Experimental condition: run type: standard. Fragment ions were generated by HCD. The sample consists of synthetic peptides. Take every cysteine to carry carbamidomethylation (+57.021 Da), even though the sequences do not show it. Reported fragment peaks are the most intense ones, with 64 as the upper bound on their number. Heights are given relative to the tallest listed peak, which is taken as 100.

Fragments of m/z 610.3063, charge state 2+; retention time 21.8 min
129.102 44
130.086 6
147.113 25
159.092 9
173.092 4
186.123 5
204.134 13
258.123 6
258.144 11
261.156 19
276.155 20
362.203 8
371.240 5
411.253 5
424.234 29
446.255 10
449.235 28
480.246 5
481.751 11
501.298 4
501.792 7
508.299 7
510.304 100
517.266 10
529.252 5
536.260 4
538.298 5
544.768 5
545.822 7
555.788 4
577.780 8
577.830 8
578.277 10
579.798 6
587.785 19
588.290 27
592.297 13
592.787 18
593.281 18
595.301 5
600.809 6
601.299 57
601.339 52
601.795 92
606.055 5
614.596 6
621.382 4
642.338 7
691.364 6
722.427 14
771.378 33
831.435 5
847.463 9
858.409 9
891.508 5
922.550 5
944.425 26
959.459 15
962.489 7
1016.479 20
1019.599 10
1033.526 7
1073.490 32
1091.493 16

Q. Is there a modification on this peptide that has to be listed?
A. No, none.

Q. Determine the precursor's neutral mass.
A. From (m/z − 1.00728) × 2 we get 1218.598 Da.

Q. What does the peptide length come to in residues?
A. Peptide length = 11 residues.

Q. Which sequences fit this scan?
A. WADRLESTGGK (confidence 99%)

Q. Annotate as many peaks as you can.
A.
mz,ion
601.795,parent-NH3^2
601.299,parent-H2O^2
129.102,y1-H2O
771.378,b6
424.234,y8^2
449.235,y5
147.113,y1
1016.479,b9
261.156,y3
959.459,b8
204.134,y2
481.751,y9^2
578.277,y6
517.266,y10^2
847.463,y8
858.409,b7
159.092,immonium W
362.203,y4
962.489,y9
642.338,b5
1033.526,y10
130.086,y1-NH3
258.123,b2
691.364,y7
529.252,b4
186.123,y2-H2O